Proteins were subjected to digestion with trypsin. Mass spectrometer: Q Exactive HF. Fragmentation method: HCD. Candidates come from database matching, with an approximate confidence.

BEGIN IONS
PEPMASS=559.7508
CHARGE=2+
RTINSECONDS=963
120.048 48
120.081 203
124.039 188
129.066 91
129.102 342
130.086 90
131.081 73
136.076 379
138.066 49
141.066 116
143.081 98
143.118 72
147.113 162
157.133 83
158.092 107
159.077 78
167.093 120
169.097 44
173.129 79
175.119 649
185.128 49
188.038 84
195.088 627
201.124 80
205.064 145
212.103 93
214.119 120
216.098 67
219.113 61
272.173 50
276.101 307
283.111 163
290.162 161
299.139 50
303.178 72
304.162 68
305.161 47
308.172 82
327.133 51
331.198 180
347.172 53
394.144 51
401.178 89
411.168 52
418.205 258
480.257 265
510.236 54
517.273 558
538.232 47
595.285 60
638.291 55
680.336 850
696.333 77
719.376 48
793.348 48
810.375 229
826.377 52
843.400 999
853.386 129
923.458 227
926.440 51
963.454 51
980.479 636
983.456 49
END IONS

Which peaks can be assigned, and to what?
175.119  y1
304.162  y2
418.205  y3
517.273  y4
680.336  y5
843.400  y6
129.066  b2
276.101  b3
158.092  y1-NH3
401.178  y3-NH3
826.377  y6-NH3
926.440  y7-CH4SO
983.456  y8-CH4SO
212.103  b3-CH4SO
538.232  b5-CH4SO
205.064  int. GM(+15.99)
214.119  int. VN
299.139  int. YY-CO
327.133  int. YY
136.076  imm(Y)

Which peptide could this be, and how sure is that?
AGM(+15.99)YYVNER
Match probability: 0.99
Lower-ranked matches: none

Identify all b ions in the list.
b2 and b3.

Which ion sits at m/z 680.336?
m/z 680.336 corresponds to y5, i.e. the last 5 residues (YVNER), charge 1+.

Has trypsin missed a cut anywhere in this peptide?
Missed sites: 0.